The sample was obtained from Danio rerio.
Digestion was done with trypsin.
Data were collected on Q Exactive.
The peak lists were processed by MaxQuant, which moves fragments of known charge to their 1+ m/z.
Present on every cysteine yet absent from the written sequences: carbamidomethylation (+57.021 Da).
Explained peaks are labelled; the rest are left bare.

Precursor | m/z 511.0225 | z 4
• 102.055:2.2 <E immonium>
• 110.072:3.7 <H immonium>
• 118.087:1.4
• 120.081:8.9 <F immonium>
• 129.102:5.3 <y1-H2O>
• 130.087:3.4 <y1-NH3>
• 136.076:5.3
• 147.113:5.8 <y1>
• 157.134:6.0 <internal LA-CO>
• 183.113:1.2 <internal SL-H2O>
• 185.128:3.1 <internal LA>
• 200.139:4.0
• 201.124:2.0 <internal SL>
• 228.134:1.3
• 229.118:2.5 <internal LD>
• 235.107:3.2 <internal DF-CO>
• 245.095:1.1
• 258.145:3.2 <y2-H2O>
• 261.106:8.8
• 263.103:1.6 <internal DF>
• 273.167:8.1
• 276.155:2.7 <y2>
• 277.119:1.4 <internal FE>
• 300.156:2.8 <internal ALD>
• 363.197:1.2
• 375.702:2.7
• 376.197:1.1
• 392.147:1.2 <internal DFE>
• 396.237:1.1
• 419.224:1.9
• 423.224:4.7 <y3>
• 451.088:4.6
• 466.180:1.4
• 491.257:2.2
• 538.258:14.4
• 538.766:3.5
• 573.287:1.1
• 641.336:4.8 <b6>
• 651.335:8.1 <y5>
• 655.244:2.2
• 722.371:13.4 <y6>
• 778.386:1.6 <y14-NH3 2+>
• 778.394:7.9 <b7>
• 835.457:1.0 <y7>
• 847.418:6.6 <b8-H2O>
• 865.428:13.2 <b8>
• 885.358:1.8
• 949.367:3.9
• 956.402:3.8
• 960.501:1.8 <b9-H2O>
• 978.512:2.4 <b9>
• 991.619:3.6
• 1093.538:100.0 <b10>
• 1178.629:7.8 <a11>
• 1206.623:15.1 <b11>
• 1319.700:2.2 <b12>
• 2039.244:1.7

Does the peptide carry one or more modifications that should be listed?
No, there is none to report.

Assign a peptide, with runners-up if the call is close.
RLQAGDHSLDLLALDFEK (very strong)

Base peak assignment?
m/z 1093.538 represents b10, namely the first 10 residues (RLQAGDHSLD), charge 1+.

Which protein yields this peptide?
SPARC (sparc, Q6IQH0), residues 193 to 210.

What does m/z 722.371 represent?
The peak at m/z 722.371 comes from y6, that is, the last 6 residues (ALDFEK), charge 1+.

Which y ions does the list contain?
y1, y2, y3, y5, y6 and y7.